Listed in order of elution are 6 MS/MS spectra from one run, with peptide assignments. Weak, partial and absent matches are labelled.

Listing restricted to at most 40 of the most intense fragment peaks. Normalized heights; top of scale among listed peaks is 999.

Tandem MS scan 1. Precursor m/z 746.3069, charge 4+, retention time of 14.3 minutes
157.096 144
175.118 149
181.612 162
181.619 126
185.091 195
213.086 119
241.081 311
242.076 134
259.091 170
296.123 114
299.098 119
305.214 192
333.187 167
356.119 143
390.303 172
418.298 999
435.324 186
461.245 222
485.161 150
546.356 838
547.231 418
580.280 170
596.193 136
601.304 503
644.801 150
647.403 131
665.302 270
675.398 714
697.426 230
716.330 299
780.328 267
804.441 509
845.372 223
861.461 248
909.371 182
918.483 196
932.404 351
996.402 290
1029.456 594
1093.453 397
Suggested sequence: (tmtpro)-LQEEGGGS(ph)DEEETGSPSEDGM(ox)QSAR - 85% / (tmtpro)-LQEEGGGSDEEETGS(ph)PSEDGM(ox)QSAR - 10%
Matched intensity: 83%
Bonds covered: 14 of 24
Order taken from the database: G7-S15, G20-M21, S23-A24
Fragment annotation for the leading candidate: internal-SP-CO = 157.096, y1 = 175.118, internal-SP = 185.091, internal-EE-H2O = 241.081, internal-EE = 259.091, intact tag = 305.214, y3 = 333.187, a1 = 390.303, b1 = 418.298, y4 = 461.245, b2 = 546.356, y10^2+ = 547.231, y6-CH4SO = 601.304, a3 = 647.403, y6 = 665.302, b3 = 675.398, y7-CH4SO = 716.330, y7 = 780.328, b4 = 804.441, y8-CH4SO = 845.372, b5 = 861.461, y8 = 909.371, b6 = 918.483, y9-CH4SO = 932.404, y9 = 996.402, y10-CH4SO = 1029.456, y10 = 1093.453

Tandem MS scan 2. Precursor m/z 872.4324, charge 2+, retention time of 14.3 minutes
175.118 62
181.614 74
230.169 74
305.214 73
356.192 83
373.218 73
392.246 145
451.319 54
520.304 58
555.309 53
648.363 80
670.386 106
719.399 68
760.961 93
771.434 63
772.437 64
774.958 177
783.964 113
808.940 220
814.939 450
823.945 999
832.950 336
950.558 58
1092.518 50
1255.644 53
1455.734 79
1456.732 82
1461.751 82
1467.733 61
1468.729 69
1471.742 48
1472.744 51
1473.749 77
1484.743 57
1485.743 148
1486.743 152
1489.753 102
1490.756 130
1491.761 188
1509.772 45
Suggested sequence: (tmtpro)-SGAQASS(ph)TPLSPTR - 50% / (tmtpro)-SGAQAS(ph)STPLSPTR - 45%
Fragment annotation for the leading candidate: y1 = 175.118, intact tag = 305.214, y3-NH3 = 356.192, y3 = 373.218, b1 = 392.246, b3 = 520.304, b4 = 648.363, y6 = 670.386, b5 = 719.399, y7 = 771.434

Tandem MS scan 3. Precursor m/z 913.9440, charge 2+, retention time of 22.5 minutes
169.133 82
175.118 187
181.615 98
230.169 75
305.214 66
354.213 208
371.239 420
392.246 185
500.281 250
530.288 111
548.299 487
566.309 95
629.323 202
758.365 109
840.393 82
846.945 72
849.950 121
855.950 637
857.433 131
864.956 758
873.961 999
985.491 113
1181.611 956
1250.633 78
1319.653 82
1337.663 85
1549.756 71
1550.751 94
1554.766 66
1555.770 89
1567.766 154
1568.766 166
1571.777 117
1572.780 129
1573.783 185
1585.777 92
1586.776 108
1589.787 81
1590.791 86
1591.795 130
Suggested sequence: (tmtpro)-SSS(ph)PVQVEEEPVR - 95%
Matched intensity: 51%
Bonds covered: 9 of 12
Order taken from the database: S2-S3, P4-V5, P11-V12
Fragment annotation: y1 = 175.118, intact tag = 305.214, y3-NH3 = 354.213, y3 = 371.239, b1 = 392.246, y4 = 500.281, b3-H3PO4 = 548.299, y5 = 629.323, y6 = 758.365, y7 = 857.433, prec-H3PO4^2+ = 864.956, y8 = 985.491, y10 = 1181.611, y11-H3PO4 = 1250.633, y12-H3PO4 = 1337.663

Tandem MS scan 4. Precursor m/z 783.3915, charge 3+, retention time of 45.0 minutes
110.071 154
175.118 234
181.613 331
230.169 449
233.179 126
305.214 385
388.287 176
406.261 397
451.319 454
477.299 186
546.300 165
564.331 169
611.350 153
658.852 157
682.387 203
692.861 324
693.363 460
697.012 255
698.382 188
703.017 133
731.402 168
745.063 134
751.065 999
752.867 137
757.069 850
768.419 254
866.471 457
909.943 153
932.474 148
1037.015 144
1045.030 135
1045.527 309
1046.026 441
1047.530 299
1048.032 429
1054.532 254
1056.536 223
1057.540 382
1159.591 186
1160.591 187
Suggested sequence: (tmtpro)-TASFGYLDRS(ph)PSAC(cam)K(tmtpro) - 99%
Matched intensity: 35%
Bonds covered: 9 of 14
Order taken from the database: F4-G5, Y6-D8, R9-S10, P11-S12
Fragment annotation: intact tag = 305.214, b1 = 406.261, y1 = 451.319, b2 = 477.299, y7-H3PO4^2+ = 546.300, b3 = 564.331, y2 = 611.350, y3 = 682.387, b10-H3PO4^2+ = 692.861, b10-H3PO4^2+ M+1 = 693.363, b5 = 768.419, y5 = 866.471, b8 = 1159.591, b8 M+1 = 1160.591

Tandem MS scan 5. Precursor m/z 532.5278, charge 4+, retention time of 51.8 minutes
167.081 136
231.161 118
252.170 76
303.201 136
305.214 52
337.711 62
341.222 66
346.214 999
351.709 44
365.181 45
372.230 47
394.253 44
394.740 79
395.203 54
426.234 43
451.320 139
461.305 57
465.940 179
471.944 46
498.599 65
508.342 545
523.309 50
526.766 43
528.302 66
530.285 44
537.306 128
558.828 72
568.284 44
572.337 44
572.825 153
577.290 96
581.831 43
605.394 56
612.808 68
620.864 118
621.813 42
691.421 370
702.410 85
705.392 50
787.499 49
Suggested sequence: (tmtpro)-RFT(ph)PPSTALS(ph)PGK(tmtpro) - 99%
Matched intensity: 73%
Bonds covered: 6 of 12
Order taken from the database: F2-T3, P4-A8, L9-S10
Fragment annotation: b1^2+ = 231.161, y3^2+ = 303.201, intact tag = 305.214, y4-H3PO4^2+ = 337.711, b3-H3PO4^2+ = 346.214, y5-H3PO4^2+ = 394.253, b4-H3PO4^2+ = 394.740, b3^2+ = 395.203, y1 = 451.320, y2 = 508.342, b6-H2O^2+ = 526.766, b7-H3PO4^2+ = 537.306, y9-H3PO4^2+ = 572.337, b8-H3PO4^2+ = 572.825, b7-H2O^2+ = 577.290, y3 = 605.394, b8-H2O^2+ = 612.808, y10-H3PO4^2+ = 620.864, b8^2+ = 621.813, b3-H3PO4 = 691.421, y5-H3PO4 = 787.499

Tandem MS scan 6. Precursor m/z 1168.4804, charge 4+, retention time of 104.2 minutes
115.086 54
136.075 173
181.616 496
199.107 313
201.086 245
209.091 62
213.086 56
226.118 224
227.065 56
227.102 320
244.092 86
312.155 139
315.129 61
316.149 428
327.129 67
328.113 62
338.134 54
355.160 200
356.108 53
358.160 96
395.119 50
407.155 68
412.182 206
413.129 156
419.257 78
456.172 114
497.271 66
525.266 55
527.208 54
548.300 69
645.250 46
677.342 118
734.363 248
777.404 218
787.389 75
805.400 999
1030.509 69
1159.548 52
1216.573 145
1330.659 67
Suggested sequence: (tmtpro)-NEEGAPQEGILEDMPVDPDNEAYEMPS(ph)EEGYQDYEPEA - 35% / (tmtpro)-NEEGAPQEGILEDMPVDPDNEAYEMPSEEGY(ph)QDYEPEA - 10% / (tmtpro)-NEEGAPQEGILEDMPVDPDNEAY(ph)EMPSEEGYQDYEPEA - 10% / (tmtpro)-NEEGAPQEGILEDMPVDPDNEAYEMPSEEGYQDY(ph)EPEA - 5%
Fragment annotation for the leading candidate: imm(Y) = 136.075, internal-EP-CO = 199.107, y2-H2O = 201.086, internal-EP-H2O = 209.091, internal-DP = 213.086, internal-PQ = 226.118, internal-EP = 227.102, internal-NE = 244.092, internal-PVD = 312.155, internal-QEG = 315.129, y3 = 316.149, internal-PDN = 327.129, internal-DPD = 328.113, internal-PQE = 355.160, internal-LED = 358.160, internal-YQD = 407.155, internal-PQEG = 412.182, b1 = 419.257, internal-PDNE = 456.172, internal-PQEGI = 525.266, internal-PDNEA = 527.208, b2 = 548.300, b3 = 677.342, b4 = 734.363, a5 = 777.404, b5-H2O = 787.389, b5 = 805.400, b7 = 1030.509, b8 = 1159.548, b9 = 1216.573

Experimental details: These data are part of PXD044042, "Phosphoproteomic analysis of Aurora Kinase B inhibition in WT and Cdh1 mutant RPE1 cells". In terms of species, the sample is from Homo sapiens. Sample conditions: strain: RPE1; material: cells; tmt mix: wild type and Cdh1 mutant, barasertib and untreated. The digestion used trypsin. MS2 spectra: HCD, acquired on Orbitrap Eclipse.